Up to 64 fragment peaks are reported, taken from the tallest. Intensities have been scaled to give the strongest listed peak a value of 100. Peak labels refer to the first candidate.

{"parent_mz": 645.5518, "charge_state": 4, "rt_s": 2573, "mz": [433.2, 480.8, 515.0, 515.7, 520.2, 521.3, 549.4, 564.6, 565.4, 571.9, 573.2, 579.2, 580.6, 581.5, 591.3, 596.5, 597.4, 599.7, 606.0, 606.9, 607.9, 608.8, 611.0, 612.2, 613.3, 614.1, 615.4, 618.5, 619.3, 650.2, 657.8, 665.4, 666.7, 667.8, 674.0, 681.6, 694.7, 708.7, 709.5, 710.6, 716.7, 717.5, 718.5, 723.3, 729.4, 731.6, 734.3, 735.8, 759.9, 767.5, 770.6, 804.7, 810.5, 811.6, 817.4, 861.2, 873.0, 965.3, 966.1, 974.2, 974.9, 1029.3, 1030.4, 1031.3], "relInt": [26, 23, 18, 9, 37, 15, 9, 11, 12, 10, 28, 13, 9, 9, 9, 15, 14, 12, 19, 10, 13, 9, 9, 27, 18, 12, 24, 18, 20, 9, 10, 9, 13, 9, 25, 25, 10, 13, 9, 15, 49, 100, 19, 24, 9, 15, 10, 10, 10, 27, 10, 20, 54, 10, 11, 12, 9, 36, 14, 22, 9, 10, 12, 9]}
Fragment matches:
433.2,y5
520.2,y6
734.3,y8
674.0,y14++
717.5,y15++
810.5,y17++
579.2,b5
650.2,b6
861.2,b8
710.6,b14++
873.0,b17++
974.2,b19++
965.3,y20++ or b19-H2O++
1030.4,b20++ or b10-NH3
521.3,y6 M+1
Peptide matches:
1. MSGE[+14.0157]C[+57.0215]APNVSVSVSTSHTTISGGGSR, probability 35%
2. other, probability 65%
Observed mass: 2578.178 Da

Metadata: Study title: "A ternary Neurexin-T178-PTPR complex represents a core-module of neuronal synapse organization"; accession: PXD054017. The study's record names Mus musculus and Rattus norvegicus. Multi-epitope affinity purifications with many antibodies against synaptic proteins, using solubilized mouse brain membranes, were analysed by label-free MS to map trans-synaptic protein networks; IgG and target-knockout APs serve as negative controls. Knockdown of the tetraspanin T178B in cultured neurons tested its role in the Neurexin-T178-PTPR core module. Experimental condition: material: brain membrane fraction; treatment: affinity purification with anti-XKR6; method: Orbitrap Elite, CID top10. Proteins were cut into peptides with trypsin. Fragmentation = CID. Low-resolution MS/MS; allow 0.5 m/z on fragment masses.